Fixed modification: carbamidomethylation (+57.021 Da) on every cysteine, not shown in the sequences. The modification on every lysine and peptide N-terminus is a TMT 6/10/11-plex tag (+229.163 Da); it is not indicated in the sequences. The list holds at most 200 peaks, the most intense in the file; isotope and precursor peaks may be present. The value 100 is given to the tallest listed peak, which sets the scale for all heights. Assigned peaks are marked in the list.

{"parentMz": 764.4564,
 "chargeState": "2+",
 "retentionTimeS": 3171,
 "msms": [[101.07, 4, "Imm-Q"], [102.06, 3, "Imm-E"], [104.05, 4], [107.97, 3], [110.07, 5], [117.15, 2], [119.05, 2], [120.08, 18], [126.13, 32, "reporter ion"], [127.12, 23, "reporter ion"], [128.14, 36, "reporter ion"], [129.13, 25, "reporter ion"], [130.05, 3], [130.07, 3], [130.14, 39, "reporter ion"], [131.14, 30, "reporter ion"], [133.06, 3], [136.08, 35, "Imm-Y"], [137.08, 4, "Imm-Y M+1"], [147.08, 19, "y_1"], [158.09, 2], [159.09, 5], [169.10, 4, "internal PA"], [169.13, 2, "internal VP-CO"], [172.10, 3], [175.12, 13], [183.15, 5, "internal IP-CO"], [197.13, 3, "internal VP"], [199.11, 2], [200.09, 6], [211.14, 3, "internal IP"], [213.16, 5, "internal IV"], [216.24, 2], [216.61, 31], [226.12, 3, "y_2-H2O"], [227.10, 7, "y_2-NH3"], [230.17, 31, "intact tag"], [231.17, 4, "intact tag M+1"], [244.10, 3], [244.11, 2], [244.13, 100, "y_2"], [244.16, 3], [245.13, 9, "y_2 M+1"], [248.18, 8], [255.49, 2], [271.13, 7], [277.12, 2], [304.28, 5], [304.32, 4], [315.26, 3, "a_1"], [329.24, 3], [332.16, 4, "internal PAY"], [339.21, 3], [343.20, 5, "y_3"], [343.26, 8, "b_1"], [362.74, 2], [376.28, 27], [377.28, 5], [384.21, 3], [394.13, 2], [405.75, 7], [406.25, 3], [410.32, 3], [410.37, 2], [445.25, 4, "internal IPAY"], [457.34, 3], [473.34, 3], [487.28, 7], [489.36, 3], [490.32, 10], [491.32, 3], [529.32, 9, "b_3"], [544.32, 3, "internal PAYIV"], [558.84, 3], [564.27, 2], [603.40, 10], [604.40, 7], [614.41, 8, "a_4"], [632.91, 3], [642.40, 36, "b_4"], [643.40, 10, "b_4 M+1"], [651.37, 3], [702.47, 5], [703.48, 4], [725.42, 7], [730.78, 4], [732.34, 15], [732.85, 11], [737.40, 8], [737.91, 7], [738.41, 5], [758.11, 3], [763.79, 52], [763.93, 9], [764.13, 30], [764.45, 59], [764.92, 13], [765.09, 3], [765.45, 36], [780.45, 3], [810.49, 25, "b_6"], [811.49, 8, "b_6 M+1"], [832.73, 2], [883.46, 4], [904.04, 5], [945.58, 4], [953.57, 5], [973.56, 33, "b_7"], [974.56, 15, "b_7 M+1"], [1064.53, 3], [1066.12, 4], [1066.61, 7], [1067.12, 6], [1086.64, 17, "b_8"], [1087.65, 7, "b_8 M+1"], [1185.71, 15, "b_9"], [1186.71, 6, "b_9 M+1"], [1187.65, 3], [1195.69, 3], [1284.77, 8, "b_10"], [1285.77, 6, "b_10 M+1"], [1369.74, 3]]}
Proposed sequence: LEGIPAYIVVPQ
Confidence in the match: confident, 99%
Chemical formula: C70[13C]4H119N14[15N]O19
Mass error: +4.7 ppm
Intensity explained: 53%
Protein match: Serine racemase (Srr, Q76EQ0)
Protein's organism: Rattus norvegicus
Precursor neutral mass: 1526.898 Da
Cleavage: one end was not made by the enzyme

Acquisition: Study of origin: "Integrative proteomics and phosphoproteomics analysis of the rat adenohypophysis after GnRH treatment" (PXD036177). Organism of origin: Rattus norvegicus. Experimental condition: material: adenohypophysis; multiplexed conditions: negative control and GnRH (gonadorelin) treated. Protease for the digest: trypsin. MS instrument: Q Exactive HF | fragmentation: HCD.